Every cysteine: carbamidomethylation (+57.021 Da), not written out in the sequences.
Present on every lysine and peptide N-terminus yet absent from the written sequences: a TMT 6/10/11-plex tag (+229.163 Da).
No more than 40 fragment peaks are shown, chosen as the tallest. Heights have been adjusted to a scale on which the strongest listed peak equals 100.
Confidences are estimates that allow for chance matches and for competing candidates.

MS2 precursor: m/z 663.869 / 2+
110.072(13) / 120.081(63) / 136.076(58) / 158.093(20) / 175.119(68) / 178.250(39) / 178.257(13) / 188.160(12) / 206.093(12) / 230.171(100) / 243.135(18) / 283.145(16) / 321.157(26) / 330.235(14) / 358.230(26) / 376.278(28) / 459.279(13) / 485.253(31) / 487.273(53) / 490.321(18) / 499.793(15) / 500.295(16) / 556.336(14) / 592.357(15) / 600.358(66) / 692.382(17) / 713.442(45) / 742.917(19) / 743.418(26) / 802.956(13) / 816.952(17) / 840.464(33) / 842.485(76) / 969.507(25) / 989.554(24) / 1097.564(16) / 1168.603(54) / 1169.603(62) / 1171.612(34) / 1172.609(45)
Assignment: QELLEFYR
Assignment confidence: 0.99
Mods: only the fixed ones
Calculated monoisotopic mass: 1325.7182 Da
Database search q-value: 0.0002
Protein match: Transcriptional regulator, CdaR (Dhaf_4574, B8FWS7)
Organism: Desulfitobacterium hafniense
Precursor neutral mass: 1325.723 Da
Fragment assignments: y1 175.119; y3 485.253; y6 840.464; y7 969.507; b1 358.230; b2 487.273; b3 600.358; b4 713.442; b5 842.485; b6 989.554; y1-17 158.093; y2-17 321.157; a1 330.235; a2 459.279; internal-EL 243.135; F immonium 120.081; Y immonium 136.076; whole tag 230.171

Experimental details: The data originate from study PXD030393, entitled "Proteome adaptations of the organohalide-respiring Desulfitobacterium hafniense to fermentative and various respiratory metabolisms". The origin of the sample is Desulfitobacterium hafniense DCB-2. The peptides result from digestion with trypsin. How were the spectra acquired? On Orbitrap Fusion Lumos, using HCD.